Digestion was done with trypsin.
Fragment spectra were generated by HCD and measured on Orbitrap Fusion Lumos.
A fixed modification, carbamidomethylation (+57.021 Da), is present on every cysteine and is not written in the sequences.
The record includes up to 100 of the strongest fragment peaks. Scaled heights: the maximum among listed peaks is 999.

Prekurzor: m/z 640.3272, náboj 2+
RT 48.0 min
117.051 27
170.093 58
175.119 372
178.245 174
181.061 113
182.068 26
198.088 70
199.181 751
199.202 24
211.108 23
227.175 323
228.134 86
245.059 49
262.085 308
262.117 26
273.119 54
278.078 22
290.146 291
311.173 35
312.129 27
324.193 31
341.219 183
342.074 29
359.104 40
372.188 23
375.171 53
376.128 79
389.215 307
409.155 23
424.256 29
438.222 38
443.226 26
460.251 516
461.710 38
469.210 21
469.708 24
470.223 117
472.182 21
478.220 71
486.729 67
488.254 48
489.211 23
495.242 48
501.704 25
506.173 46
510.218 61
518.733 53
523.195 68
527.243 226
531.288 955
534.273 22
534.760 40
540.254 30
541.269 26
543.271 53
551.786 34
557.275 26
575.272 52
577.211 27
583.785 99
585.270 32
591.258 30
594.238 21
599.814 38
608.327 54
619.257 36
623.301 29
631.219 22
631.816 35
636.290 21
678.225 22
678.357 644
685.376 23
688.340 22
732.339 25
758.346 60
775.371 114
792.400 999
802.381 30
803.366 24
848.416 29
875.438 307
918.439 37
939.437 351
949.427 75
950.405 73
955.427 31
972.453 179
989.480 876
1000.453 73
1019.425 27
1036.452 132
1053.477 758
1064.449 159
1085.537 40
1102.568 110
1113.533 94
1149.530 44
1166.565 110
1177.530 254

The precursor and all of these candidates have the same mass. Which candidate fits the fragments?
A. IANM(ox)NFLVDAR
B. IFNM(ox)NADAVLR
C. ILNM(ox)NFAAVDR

C (ILNM(ox)NFAAVDR).

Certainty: very high, 99%
Explained peaks: 175.119 y1, 199.181 a2, 227.175 b2, 228.134 int(LN), 262.085 int(NM(ox)), 262.117 int(NF), 273.119 y2-17, 290.146 y2, 324.193 b3-17, 341.219 b3, 372.188 y3-17, 375.171 int(LNM(ox)), 376.128 int(NM(ox)N), 389.215 y3, 409.155 int(M(ox)NF), 424.256 b4-64, 438.222 y8-64(2+), 443.226 y4-17, 460.251 y4, 461.710 y8-17(2+), 470.223 y8(2+), 488.254 b4, 489.211 int(LNM(ox)N), 495.242 y9-64(2+), 518.733 y9-17(2+), 523.195 int(NM(ox)NF), 527.243 y9(2+), 531.288 y5, 551.786 y10-64(2+), 575.272 y10-17(2+), 583.785 y10(2+), 585.270 b5-17, 608.327 p-64(2+), 631.816 p-17(2+), 678.357 y6, 732.339 b6-17, 775.371 y7-17, 792.400 y7, 875.438 y8-64, 939.437 y8, 989.480 y9-64, 1036.452 y9-17, 1053.477 y9, 1102.568 y10-64, 1149.530 y10-17, 1166.565 y10